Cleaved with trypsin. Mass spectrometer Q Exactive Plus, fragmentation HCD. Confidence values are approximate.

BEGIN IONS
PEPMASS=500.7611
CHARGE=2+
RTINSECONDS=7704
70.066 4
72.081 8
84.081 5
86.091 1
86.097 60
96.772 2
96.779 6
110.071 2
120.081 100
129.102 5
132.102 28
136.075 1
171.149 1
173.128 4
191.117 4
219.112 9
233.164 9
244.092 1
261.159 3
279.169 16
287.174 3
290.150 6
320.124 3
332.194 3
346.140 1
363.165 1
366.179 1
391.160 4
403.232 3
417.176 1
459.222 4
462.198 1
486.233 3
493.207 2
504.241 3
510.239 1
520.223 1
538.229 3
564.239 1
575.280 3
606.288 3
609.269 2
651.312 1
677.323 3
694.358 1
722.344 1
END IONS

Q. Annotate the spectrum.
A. y1 at 132.102 | y2 at 279.169 | b2 at 261.159 | b5 at 504.241 | b6 at 651.312 | b7 at 722.344 | y3-H2O at 332.194 | b5-H2O at 486.233 | a2 at 233.164 | int(AF-CO) at 191.117 | int(AF) at 219.112 | int(GDA) at 244.092 | int(AFA) at 290.150 | int(FGD) at 320.124 | int(FAF) at 366.179 | int(FGDA) at 391.160 | Imm-L/I at 86.097 | Imm-F at 120.081

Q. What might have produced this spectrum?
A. LFGDAFAFI
Confidence: 99%
Other contenders: none close

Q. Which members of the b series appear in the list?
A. b2, b5, b6 and b7.

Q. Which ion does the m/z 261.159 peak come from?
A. Ion b2 is the peak at m/z 261.159: the first 2 residues (LF), charge 1+.

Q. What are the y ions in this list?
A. y1 and y2.

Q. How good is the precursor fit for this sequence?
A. Calculated m/z 500.7606 implies an error of +1.1 ppm.